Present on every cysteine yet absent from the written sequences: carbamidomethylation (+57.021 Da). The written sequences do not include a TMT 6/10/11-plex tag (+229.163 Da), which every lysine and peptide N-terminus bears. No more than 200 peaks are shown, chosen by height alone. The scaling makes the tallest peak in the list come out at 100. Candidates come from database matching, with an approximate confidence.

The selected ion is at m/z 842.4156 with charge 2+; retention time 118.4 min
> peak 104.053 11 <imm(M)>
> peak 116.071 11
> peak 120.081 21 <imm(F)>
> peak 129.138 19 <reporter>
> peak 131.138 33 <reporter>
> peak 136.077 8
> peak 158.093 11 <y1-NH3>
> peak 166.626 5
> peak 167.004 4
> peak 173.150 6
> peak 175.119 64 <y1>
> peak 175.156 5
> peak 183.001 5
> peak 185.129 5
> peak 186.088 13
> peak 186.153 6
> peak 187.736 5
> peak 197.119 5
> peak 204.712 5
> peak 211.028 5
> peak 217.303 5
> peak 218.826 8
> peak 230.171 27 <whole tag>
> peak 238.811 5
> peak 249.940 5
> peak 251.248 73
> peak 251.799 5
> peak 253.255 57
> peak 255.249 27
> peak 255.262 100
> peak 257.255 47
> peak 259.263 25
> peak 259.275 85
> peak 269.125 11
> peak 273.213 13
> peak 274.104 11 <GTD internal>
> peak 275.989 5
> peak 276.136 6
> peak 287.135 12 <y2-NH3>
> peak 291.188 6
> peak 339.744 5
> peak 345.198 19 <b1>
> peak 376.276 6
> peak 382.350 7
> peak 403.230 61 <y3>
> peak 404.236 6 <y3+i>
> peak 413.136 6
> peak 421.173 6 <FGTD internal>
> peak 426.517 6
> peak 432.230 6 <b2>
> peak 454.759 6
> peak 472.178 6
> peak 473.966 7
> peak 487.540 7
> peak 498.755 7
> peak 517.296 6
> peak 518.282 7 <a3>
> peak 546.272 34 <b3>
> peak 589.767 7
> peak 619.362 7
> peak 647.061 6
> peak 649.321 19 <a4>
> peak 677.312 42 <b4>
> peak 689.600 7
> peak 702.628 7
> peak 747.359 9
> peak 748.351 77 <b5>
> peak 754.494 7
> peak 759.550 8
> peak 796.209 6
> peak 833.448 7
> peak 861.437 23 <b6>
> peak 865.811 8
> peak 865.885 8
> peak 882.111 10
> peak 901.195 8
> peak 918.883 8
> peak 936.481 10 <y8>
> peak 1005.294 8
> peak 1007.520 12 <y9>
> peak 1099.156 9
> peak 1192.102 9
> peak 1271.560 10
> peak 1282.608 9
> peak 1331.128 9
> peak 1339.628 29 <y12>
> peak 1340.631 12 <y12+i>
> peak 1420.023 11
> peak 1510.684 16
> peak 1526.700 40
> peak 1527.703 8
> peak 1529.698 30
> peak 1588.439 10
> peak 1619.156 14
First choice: DSNMALFGTDVER (prob. 0.99)
Elemental formula: C68[13C]4H115N18[15N]O25S
Mass error: +1.8 ppm
From protein: Actin-modulator (MGAL_10B082711, A0A8B6HGI4)
Protein positions: 14-26
Protein's organism: Mytilus galloprovincialis

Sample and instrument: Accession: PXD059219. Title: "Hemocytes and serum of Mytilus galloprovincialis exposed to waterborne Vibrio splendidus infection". Material from Mytilus galloprovincialis was analysed. Experimental condition: run type: fraction series; material: hemocytes; tmt mix: 5 control and 5 Vibrio splendidus infected pools; fraction: high pH fraction 4. enzyme=trypsin. Recorded on LTQ Orbitrap Elite.